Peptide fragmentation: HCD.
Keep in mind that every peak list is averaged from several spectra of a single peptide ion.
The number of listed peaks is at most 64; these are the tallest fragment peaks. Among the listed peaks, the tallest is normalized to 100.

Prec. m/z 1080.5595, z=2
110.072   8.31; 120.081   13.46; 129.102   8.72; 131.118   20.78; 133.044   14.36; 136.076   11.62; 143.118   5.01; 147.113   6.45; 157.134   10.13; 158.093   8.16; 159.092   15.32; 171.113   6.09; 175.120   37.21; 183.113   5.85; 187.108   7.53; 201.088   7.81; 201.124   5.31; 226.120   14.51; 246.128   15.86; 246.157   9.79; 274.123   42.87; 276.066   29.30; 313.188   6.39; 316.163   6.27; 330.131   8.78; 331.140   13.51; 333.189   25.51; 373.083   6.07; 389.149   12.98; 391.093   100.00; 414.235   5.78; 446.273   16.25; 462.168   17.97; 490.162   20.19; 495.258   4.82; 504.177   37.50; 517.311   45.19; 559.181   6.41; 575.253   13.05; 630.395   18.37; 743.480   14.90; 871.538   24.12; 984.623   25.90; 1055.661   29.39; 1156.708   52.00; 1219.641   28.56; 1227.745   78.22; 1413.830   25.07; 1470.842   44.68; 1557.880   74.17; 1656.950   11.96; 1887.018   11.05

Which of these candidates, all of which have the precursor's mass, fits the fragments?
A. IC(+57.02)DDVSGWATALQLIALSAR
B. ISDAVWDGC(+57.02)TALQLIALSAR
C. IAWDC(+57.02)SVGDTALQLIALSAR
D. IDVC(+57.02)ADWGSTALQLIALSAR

Best fit: A
The matched b and y ions number 20 for A, 13 for B, 11 for C and 11 for D.

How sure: 99%
Matched peaks: 133.04 C(cam) immonium, 158.09 y1-NH3, 159.09 W immonium, 175.12 y1, 183.11 internal-LS-H2O, 187.11 internal-VS, 201.12 internal-LS, 246.13 a2, 246.16 y2, 274.12 b2, 276.07 internal-C(+57.02)D, 313.19 internal-ALQ, 316.16 y3-NH3, 330.13 internal-DDV, 331.14 internal-SGW, 333.19 y3, 389.15 b3, 391.09 internal-C(+57.02)DD, 414.24 internal-TALQ, 446.27 y4, 490.16 internal-C(+57.02)DDV, 504.18 b4, 517.31 y5, 630.40 y6, 743.48 y7, 871.54 y8, 984.62 y9, 1055.66 y10, 1156.71 y11, 1227.75 y12, 1413.83 y13, 1470.84 y14, 1557.88 y15, 1656.95 y16, 1887.02 y18